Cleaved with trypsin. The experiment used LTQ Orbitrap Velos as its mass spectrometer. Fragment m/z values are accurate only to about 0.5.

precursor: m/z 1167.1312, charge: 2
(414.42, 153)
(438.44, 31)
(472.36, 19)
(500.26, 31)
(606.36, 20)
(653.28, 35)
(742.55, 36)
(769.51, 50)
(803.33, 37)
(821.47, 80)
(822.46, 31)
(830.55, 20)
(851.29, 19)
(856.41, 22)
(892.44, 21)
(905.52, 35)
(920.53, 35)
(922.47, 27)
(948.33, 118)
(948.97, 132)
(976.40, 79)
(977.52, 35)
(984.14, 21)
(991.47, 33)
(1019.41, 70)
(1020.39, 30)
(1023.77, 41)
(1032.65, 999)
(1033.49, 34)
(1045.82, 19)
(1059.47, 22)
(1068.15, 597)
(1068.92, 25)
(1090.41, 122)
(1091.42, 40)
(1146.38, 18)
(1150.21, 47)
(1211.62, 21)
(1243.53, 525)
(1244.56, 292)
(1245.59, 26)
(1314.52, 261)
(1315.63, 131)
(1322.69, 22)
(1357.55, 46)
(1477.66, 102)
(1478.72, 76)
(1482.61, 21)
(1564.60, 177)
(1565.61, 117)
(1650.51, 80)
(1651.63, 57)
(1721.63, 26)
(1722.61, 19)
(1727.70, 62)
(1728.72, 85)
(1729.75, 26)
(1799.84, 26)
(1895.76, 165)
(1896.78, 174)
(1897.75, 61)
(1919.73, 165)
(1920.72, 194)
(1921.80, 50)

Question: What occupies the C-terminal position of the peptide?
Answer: Residue: lysine (K).

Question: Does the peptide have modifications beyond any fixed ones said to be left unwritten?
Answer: No, none to report.

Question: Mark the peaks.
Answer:
y4	414.42
b7	606.36
b8	769.51
b9	856.41
y9	905.52
y19 2+	948.97
y10	976.40
y10 iso1	977.52
y20 2+	984.14
a10	991.47
b10	1019.41
b10 iso1	1020.39
y21 2+	1032.65
y22 2+	1068.15
b11	1090.41
b11 iso1	1091.42
y13	1243.53
y13 iso1	1244.56
y14	1314.52
y14 iso1	1315.63
b14	1357.55
y15	1477.66
y15 iso1	1478.72
y16	1564.60
y16 iso1	1565.61
y17	1727.70
y19	1895.76
y19 iso1	1896.78
b20	1919.73
b20 iso1	1920.72

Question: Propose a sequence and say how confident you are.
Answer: VVAPAPAYSYAPAVAYSAAVPAVK (confidence 99%)

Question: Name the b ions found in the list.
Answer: b7, b8, b9, b10, b11, b14 and b20.

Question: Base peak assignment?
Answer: You are looking at y21 2+ at m/z 1032.65, which corresponds to the last 21 residues (PAPAYSYAPAVAYSAAVPAVK), charge 2+.